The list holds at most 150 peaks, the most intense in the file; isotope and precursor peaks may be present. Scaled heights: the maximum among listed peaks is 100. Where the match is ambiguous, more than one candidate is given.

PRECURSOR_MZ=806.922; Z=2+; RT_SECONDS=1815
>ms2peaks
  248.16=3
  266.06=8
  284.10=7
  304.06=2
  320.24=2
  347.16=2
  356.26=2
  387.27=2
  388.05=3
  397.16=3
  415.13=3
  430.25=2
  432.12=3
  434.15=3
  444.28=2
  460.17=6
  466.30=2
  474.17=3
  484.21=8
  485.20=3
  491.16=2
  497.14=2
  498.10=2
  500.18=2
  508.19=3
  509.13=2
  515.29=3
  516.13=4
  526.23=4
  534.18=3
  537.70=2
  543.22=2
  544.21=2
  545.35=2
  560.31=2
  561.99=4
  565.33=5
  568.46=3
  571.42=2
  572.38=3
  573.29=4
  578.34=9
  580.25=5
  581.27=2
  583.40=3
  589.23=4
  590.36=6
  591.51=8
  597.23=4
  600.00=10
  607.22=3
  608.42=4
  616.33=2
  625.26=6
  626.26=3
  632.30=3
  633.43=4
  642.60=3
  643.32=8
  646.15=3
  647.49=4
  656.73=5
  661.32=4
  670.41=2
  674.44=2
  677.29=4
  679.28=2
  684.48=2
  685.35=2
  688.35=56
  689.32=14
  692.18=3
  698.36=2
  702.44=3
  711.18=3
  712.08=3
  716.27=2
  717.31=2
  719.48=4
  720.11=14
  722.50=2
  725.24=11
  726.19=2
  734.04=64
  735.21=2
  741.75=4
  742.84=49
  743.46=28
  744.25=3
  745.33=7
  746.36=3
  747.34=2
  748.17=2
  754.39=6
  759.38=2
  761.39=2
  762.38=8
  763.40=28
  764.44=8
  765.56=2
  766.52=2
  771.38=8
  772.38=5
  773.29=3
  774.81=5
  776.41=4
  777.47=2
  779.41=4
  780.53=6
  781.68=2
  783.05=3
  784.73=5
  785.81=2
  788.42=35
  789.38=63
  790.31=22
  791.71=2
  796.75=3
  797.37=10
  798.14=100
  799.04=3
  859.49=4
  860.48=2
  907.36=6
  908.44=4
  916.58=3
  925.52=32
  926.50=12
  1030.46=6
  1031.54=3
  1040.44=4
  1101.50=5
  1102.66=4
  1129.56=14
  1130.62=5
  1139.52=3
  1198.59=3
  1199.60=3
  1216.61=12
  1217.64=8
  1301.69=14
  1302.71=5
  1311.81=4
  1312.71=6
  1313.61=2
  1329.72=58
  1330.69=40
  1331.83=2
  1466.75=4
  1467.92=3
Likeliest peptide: MVSRVDGNGNVSIHK, probability 99%
Modified residues: none
Cleavages seen: 11 of 14
What each peak is: y2 284.10; b4 474.17; y4 484.21; y4 M+1 485.20; a5 545.35; b5 573.29; y5 583.40; b12-H2O++ 600.00; b6 688.35; b6 M+1 689.32; b14++ 734.04; b7 745.33; b7 M+1 746.36; y7 754.39; precursor-H2O++ 798.14; b8 859.49; b8 M+1 860.48; b9 916.58; y9 925.52; y9 M+1 926.50; b10 1030.46; b10 M+1 1031.54; y10 1040.44; b11 1129.56; b11 M+1 1130.62; y11 1139.52; b12-H2O 1198.59; b12 1216.61; b12 M+1 1217.64; a13 1301.69; b13-NH3 1312.71; b13-NH3 M+1 1313.61; b13 1329.72; b13 M+1 1330.69; b14 1466.75; b14 M+1 1467.92

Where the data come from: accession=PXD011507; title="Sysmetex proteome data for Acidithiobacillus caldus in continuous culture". The analysed material came from Acidithiobacillus caldus. Sample details: strain: DSM 8584; genome: GCF_000175575.2; setting: axenic continuous culture, 38 °C; medium: Mackintosh basal salt medium with 5 mM potassium tetrathionate, pH 2.0. Proteolytic enzyme: trypsin. MS/MS on LTQ Orbitrap Elite, fragmentation by CID. Low-resolution MS/MS; allow 0.5 m/z on fragment masses.